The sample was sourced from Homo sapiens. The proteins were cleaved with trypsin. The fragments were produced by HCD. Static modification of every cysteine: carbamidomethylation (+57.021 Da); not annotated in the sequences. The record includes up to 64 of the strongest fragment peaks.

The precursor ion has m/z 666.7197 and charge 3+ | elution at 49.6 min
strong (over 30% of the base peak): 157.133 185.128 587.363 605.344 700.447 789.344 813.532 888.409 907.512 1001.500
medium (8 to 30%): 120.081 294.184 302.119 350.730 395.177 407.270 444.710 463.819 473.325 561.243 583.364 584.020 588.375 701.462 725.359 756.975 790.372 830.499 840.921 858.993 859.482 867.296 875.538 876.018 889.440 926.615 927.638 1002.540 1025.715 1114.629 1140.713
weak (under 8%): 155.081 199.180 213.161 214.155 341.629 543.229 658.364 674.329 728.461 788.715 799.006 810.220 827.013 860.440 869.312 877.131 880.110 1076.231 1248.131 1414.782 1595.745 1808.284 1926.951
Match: ALPGM[Oxidation]GTTIDVILINGRLK [secure, 99%]
Chemical formula: C88H156N24O26S
Calculated monoisotopic mass: 1997.1343 Da
Share of listed intensity explained: 56%
Organism: Homo sapiens
Order taken from the database: A1-L2, G4-G6, T7-I9, D10-V11, G16-K19
Peak labels: internal-PG at 155.081, a2 at 157.133, b2 at 185.128, internal-VI at 213.161, y5(2+) at 294.184, internal-PGM[Oxidation] at 302.119, y6(2+) at 350.730, y7(2+) at 407.270, y8(2+) at 463.819, y4 at 473.325, y5 at 587.363, y17(3+) at 605.344, y6 at 700.447, y13(2+) at 728.461, y7 at 813.532, y16(2+) at 858.993, y17(2+) at 907.512, y8 at 926.615, y10 at 1140.713